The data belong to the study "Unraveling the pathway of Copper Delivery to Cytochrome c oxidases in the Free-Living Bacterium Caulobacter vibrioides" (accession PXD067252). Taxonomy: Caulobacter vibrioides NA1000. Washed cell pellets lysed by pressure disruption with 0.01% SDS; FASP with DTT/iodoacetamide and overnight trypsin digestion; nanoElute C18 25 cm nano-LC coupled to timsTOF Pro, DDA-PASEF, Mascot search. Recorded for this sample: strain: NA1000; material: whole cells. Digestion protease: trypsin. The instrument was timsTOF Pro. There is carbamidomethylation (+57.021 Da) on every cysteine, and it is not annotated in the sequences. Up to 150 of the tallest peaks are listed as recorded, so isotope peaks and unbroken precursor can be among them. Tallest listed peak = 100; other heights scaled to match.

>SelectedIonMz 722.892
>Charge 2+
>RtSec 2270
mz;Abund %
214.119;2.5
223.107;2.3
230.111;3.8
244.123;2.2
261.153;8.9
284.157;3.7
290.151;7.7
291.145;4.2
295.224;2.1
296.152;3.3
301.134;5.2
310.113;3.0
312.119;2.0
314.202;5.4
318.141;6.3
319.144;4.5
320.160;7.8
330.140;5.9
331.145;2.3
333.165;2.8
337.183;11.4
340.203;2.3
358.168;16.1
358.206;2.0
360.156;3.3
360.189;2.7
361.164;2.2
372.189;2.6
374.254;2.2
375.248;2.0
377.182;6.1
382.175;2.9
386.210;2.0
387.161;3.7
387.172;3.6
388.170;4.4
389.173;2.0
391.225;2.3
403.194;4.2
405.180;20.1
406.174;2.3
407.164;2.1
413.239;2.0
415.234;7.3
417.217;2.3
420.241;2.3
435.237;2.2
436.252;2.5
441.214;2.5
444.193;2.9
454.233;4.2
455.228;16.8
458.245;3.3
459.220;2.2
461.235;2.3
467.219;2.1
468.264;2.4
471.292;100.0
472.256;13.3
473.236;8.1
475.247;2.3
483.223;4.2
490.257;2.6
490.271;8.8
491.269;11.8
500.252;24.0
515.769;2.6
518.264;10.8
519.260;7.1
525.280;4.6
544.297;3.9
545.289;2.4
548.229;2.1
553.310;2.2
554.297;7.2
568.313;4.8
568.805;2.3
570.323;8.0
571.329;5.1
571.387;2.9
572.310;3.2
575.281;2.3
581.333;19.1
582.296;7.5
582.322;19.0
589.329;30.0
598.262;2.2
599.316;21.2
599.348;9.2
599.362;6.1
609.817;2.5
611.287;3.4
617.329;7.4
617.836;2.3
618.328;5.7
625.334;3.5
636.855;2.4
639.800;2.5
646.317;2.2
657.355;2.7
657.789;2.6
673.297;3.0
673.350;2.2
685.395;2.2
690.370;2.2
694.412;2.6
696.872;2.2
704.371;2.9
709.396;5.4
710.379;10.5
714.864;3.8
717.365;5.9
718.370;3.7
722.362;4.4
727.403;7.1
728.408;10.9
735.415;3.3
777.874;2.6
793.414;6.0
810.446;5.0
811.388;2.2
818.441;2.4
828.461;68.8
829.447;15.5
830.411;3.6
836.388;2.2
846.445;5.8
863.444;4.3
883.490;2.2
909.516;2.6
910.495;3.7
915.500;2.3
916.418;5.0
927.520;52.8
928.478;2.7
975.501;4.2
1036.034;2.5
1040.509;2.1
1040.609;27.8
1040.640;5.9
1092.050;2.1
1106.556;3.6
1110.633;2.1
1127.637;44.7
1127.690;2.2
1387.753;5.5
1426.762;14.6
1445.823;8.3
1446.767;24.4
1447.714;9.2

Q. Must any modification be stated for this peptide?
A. No.

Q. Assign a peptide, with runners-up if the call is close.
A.
1. GPYSLVTQQPLGGK [confident, 99%]

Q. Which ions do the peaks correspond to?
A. int(TQ) at 230.111 | y(3) at 261.153 | a(3) at 290.151 | b(3) at 318.141 | a(4) at 377.182 | b(4)-H2O at 387.161 | b(4) at 405.180 | int(PYSL) at 461.235 | y(5) at 471.292 | b(5)-H2O at 500.252 | b(5) at 518.264 | y(6)-NH3 at 582.322 | a(6) at 589.329 | b(6)-H2O at 599.316 | y(6) at 599.348 | b(6) at 617.329 | b(6) M+1 at 618.328 | y(12)-H2O++ at 636.855 | y(7)-NH3 at 710.379 | y(7) at 727.403 | y(8)-H2O at 810.446 | a(8) at 818.441 | y(8) at 828.461 | b(8) at 846.445 | y(9)-H2O at 909.516 | y(9)-NH3 at 910.495 | y(9) at 927.520 | y(10) at 1040.609 | y(11)-NH3 at 1110.633 | y(11) at 1127.637 | y(13) at 1387.753

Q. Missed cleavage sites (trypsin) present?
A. None present.

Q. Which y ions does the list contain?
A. y3, y5, y6, y7, y8, y9, y10, y11 and y13.

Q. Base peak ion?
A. m/z 471.292, ion y(5), the last 5 residues (PLGGK), charge 1+.